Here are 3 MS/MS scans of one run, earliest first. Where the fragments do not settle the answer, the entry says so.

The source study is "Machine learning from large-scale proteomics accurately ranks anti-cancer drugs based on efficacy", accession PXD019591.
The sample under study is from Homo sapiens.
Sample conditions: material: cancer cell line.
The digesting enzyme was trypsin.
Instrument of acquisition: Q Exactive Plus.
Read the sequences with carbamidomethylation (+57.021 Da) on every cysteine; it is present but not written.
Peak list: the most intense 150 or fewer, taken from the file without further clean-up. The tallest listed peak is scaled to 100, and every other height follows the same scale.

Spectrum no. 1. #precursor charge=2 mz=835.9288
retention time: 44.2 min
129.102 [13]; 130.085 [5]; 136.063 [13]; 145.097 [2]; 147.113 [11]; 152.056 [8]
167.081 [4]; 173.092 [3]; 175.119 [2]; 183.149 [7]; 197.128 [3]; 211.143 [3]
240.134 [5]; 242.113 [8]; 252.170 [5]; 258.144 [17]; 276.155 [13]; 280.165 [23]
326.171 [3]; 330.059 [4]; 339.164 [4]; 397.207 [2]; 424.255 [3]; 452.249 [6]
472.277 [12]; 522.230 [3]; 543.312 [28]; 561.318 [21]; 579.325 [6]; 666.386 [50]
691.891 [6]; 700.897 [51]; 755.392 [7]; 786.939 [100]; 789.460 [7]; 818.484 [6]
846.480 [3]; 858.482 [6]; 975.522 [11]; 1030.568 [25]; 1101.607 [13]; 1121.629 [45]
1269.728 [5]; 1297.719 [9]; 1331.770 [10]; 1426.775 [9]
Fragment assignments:
m/z 147.11: y1
m/z 276.16: y2
m/z 472.28: y4
m/z 543.31: y5
m/z 755.39: y7
m/z 1121.63: y10
m/z 561.32: y10(2+)
m/z 1331.77: y12
m/z 666.39: y12(2+)
m/z 173.09: b2
m/z 129.10: y1-H2O
m/z 130.09: y1-NH3
m/z 258.14: y2-H2O
m/z 700.90: y13-H3PO4(2+)
m/z 242.11: b3-H3PO4
m/z 339.16: b4-H3PO4
m/z 452.25: b5-H3PO4
m/z 818.48: b8-H3PO4
m/z 1030.57: b10-H3PO4
m/z 1101.61: b11-H3PO4
m/z 1297.72: b13-H3PO4
m/z 1426.78: b14-H3PO4
m/z 145.10: a2
m/z 786.94: precursor-H3PO4(2+)
m/z 183.15: int(PL-CO)
m/z 197.13: int(PV)
m/z 211.14: int(PL)
m/z 326.17: int(PVE)
m/z 397.21: int(APVE)
m/z 579.33: int(PLRPD)
Proposed sequence: TAS(ph)PLPLRPDAPVEK
Posterior probability: 99%
Precursor error: -0.6 ppm; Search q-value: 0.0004; Source protein: Chromodomain-helicase-DNA-binding protein 8 (CHD8, Q9HCK8)

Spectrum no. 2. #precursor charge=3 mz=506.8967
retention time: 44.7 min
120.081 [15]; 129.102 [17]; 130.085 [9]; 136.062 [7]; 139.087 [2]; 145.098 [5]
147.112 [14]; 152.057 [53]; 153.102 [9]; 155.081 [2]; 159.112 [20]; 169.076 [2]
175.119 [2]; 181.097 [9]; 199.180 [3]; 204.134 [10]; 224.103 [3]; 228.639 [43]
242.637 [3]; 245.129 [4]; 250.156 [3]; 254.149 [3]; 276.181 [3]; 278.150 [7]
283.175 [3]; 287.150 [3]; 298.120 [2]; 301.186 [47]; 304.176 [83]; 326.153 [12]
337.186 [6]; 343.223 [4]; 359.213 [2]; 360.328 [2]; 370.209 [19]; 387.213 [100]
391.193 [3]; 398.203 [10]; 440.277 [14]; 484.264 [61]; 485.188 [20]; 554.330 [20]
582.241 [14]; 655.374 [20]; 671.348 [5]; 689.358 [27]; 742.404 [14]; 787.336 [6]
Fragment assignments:
m/z 147.11: y1
m/z 204.13: y2
m/z 301.19: y3
m/z 304.18: b2
m/z 485.19: b3
m/z 582.24: b4
m/z 129.10: y1-H2O
m/z 130.09: y1-NH3
m/z 283.18: y3-H2O
m/z 370.21: y4-H3PO4
m/z 554.33: y6-H3PO4
m/z 655.37: y7-H3PO4
m/z 742.40: y8-H3PO4
m/z 287.15: b2-NH3
m/z 387.21: b3-H3PO4
m/z 484.26: b4-H3PO4
m/z 242.64: b4-H3PO4(2+)
m/z 276.18: a2
m/z 155.08: int(PG)
m/z 120.08: imm F
Proposed sequence: RFT(ph)PPSTALS(ph)PGK
Posterior probability: 99%
Precursor error: +0.1 ppm; Source protein: Runt-related transcription factor 1 (RUNX1, Q01196)

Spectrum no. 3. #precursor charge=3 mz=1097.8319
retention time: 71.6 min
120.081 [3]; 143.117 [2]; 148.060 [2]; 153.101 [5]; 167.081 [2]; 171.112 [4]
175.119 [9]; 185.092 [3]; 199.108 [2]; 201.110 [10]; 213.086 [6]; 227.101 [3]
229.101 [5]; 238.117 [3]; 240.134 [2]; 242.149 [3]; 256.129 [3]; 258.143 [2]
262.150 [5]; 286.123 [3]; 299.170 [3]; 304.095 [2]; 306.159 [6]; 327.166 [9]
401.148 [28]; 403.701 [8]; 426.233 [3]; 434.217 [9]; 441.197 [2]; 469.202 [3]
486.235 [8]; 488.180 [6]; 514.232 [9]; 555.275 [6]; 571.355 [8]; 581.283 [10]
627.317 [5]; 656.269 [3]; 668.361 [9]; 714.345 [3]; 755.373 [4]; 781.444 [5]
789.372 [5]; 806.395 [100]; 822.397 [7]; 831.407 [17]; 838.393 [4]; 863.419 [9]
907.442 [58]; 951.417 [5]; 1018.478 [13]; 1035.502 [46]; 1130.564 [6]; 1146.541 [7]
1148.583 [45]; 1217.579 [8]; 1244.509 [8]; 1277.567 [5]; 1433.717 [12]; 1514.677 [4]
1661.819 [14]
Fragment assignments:
m/z 175.12: y1
m/z 306.16: y2
m/z 434.22: y3
m/z 581.28: y4
m/z 806.40: y6
m/z 403.70: y6(2+)
m/z 907.44: y7
m/z 1035.50: y8
m/z 1148.58: y9
m/z 1433.72: y12
m/z 1661.82: y14
m/z 831.41: y14(2+)
m/z 171.11: b2
m/z 258.14: b3
m/z 951.42: b10
m/z 789.37: y6-NH3
m/z 1018.48: y8-NH3
m/z 1130.56: y9-H2O
m/z 822.40: y14-H2O(2+)
m/z 153.10: b2-H2O
m/z 240.13: b3-H2O
m/z 327.17: b4-H2O
m/z 1277.57: b14-H3PO4
m/z 143.12: a2
m/z 167.08: int(SP-H2O)
m/z 185.09: int(SP)
m/z 199.11: int(TP)
m/z 229.10: int(PM)
m/z 238.12: int(PAS-H2O)
m/z 242.15: int(LQ)
m/z 256.13: int(PAS)
m/z 286.12: int(PMG)
m/z 304.10: int(MGD)
m/z 401.15: int(PMGD)
m/z 514.23: int(PMGDI)
m/z 627.32: int(PMGDIL)
m/z 120.08: imm F
Proposed sequence: VASSSSGNNFLSGS(ph)PASPMGDILQTPQFQMR
Posterior probability: 45%
Competing matches: VASSSSGNNFLSGSPAS(ph)PMGDILQTPQFQMR (prob. 35%); VASSSSGNNFLS(ph)GSPASPMGDILQTPQFQMR (prob. 10%); another sequence or form (prob. 10%)
Source protein: Nuclear mitotic apparatus protein 1 (NUMA1, Q14980)